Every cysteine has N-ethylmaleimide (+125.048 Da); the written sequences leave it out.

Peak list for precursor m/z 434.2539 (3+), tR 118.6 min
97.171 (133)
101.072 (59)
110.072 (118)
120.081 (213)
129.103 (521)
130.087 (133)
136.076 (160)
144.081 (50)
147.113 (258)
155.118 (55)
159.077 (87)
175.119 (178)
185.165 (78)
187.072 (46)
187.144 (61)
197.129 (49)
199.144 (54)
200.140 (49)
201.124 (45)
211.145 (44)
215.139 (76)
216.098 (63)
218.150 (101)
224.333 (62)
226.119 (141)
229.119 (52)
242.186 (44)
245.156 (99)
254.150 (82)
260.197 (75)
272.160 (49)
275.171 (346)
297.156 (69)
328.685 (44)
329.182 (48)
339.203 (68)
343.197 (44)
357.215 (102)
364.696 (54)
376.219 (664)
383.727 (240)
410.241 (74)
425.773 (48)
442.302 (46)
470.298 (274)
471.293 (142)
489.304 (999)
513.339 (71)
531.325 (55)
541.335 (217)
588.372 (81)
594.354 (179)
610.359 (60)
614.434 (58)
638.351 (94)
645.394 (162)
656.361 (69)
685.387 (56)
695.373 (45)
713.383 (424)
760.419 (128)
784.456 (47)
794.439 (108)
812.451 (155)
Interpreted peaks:
m/z 147.113: y1
m/z 218.150: y2
m/z 275.171: y3
m/z 376.219: y4
m/z 489.304: y5
m/z 245.156: y5^2
m/z 588.372: y6
m/z 645.394: y7
m/z 760.419: y8
m/z 242.186: b2
m/z 357.215: b3
m/z 470.298: b4
m/z 541.335: b5
m/z 656.361: b6
m/z 328.685: b6^2
m/z 713.383: b7
m/z 812.451: b8
m/z 129.103: y1-H2O
m/z 130.087: y1-NH3
m/z 200.140: y2-H2O
m/z 201.124: y2-NH3
m/z 471.293: y5-H2O
m/z 339.203: b3-H2O
m/z 638.351: b6-H2O
m/z 695.373: b7-H2O
m/z 794.439: b8-H2O
m/z 442.302: a4
m/z 513.339: a5
m/z 685.387: a7
m/z 784.456: a8
m/z 159.077: int. TG
m/z 187.072: int. AD
m/z 187.144: int. LT-CO
m/z 197.129: int. LT-H2O
m/z 215.139: int. LT
m/z 229.119: int. LD
m/z 254.150: int. LTG-H2O
m/z 272.160: int. LTG
m/z 343.197: int. LTGA
Proposed peptides:
#1 KLDLADGVLTGAK (prob. 99%)
PTMs: none
Formula: C57H101N15O19
Monoisotopic mass: 1299.7398 Da
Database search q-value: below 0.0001
Precursor neutral mass: 1299.740 Da

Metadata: The material is from Drosophila melanogaster. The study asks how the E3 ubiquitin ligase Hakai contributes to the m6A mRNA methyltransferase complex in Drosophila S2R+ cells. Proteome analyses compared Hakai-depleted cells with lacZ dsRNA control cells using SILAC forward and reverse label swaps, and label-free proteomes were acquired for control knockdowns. Sample details: strain: S2R+; material: cells; genotype: control knockdown (lacZ dsRNA). The enzyme used for digestion was trypsin. Precursors were fragmented using HCD; instrument: Q Exactive Plus.